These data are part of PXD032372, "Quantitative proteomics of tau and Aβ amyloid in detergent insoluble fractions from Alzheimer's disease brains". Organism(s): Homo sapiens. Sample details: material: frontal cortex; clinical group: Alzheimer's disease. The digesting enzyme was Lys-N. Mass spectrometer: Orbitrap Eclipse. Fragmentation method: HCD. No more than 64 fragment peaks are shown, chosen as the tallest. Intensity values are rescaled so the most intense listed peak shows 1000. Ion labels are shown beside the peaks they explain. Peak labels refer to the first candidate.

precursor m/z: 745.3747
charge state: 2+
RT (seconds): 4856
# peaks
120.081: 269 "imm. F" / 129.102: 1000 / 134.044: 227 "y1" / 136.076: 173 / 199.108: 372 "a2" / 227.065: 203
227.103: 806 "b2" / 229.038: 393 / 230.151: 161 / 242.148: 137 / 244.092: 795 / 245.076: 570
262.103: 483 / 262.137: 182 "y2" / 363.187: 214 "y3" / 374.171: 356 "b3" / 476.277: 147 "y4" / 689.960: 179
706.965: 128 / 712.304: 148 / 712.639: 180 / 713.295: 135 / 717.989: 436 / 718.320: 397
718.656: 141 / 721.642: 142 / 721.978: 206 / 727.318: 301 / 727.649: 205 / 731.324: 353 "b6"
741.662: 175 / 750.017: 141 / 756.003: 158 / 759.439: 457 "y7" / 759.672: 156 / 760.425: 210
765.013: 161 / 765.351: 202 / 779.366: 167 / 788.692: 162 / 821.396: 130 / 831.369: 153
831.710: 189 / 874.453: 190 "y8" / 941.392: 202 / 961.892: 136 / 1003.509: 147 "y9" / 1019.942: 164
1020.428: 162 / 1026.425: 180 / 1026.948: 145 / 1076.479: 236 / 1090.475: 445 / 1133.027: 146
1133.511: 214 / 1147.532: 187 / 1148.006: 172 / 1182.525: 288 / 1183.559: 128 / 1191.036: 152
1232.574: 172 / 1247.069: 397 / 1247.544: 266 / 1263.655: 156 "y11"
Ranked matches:
  PEFLEDPSVLTKD: 99%
Mods: none
Calculated monoisotopic mass: 1488.7348 Da
Intensity explained: 24%
Bonds covered: 9 of 12
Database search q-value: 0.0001
Protein: Lamina-associated polypeptide 2, isoform alpha (TMPO, P42166)
Location: 2-14
Protein's organism: Homo sapiens
Neutral mass: 1488.735 Da
Order not fixed by the main ion series: P1-E2, P7-V9